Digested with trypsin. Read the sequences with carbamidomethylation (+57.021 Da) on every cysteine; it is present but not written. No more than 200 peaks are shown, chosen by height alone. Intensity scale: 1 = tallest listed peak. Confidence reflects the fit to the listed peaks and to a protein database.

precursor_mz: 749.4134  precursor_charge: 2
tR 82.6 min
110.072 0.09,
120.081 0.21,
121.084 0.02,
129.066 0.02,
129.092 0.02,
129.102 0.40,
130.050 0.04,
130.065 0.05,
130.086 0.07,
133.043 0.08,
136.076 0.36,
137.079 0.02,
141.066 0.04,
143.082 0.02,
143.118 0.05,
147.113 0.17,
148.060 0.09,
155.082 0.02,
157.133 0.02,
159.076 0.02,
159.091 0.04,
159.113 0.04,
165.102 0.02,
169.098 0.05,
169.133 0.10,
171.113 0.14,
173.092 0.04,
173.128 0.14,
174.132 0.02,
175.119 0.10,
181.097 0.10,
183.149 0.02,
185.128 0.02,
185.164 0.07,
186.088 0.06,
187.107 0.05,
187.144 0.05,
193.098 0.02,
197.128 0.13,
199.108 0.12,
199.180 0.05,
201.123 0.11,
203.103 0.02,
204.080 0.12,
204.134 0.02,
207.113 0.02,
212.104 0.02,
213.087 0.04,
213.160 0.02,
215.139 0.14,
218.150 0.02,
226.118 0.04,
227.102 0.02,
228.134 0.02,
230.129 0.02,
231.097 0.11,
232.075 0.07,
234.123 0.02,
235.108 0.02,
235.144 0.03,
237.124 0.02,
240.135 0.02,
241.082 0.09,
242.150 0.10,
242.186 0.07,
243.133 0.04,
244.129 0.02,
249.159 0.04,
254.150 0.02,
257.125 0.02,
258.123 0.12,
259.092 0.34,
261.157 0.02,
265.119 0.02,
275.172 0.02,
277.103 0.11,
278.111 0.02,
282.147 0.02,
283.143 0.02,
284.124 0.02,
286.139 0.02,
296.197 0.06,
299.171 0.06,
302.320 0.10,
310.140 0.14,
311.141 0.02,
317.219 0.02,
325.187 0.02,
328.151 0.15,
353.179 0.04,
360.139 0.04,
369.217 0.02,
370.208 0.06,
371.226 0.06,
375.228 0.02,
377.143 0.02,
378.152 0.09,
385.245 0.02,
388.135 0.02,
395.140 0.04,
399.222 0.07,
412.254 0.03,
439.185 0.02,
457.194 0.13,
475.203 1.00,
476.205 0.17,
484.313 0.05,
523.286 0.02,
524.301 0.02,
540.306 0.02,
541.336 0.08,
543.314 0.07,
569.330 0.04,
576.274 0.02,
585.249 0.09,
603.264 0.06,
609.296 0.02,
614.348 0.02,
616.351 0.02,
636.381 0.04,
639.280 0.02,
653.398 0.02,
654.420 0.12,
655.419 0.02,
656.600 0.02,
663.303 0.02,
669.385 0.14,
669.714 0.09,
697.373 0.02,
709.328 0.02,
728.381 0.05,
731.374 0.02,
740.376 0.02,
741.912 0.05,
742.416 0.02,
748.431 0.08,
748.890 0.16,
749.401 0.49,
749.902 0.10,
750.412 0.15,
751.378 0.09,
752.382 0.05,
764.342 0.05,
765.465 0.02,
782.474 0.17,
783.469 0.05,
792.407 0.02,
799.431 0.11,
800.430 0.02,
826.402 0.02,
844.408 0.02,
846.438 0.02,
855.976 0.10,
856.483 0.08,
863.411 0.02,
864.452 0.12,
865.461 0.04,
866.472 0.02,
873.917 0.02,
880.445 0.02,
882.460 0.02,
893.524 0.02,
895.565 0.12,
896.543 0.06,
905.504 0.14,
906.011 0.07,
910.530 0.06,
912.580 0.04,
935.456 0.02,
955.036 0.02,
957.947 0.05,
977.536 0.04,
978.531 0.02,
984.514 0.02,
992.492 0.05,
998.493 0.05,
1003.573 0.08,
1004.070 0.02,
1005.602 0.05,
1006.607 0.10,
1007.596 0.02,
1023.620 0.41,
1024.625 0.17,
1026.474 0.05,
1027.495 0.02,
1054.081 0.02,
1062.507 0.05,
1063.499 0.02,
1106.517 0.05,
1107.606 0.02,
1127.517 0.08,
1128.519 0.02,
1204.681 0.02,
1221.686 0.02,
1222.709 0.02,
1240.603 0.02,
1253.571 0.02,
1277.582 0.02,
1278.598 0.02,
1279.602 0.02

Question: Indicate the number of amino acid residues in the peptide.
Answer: Residue count: 13.

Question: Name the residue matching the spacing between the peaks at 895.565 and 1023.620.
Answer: gap=128.055; residue=glutamine (Q); residue mass=128.059

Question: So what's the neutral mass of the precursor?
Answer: 1496.812 Da, the result of (m/z minus 1.00728) times 2.

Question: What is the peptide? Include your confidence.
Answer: LKELGLQLQPTEE
Probability: 0.99

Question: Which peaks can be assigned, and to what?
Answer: y1-18 = 130.050, y1 = 148.060, b2 = 242.186, y2-18 = 259.092, y2 = 277.103, internal-GLQ = 299.171, internal-PTE-18 = 310.140, internal-PTE-18 iso1 = 311.141, internal-PTE = 328.151, y3-18 = 360.139, internal-QLQ = 370.208, b3 = 371.226, y3 = 378.152, internal-LGLQ = 412.254, y4-18 = 457.194, y4 = 475.203, y4 iso1 = 476.205, b4 = 484.313, b5-17 = 524.301, b5 = 541.336, y5-18 = 585.249, y5 = 603.264, b6 = 654.420, b6 iso1 = 655.419, b7 = 782.474, y7-18 = 826.402, y7 = 844.408, b8 = 895.565, b9-18 = 1005.602, b9-17 = 1006.607, b9 = 1023.620, b9 iso1 = 1024.625, b11-17 = 1204.681

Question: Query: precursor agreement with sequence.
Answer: m/z calculated: 749.4116. Resulting error: +2.4 ppm.

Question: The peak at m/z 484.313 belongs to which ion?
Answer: Identity of m/z 484.313: b4 - the first 4 residues (LKEL), charge 1+.

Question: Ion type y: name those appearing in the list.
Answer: y1, y2, y3, y4, y5 and y7.

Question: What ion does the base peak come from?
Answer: m/z 475.203 is labelled y4, which refers to the last 4 residues (PTEE), charge 1+.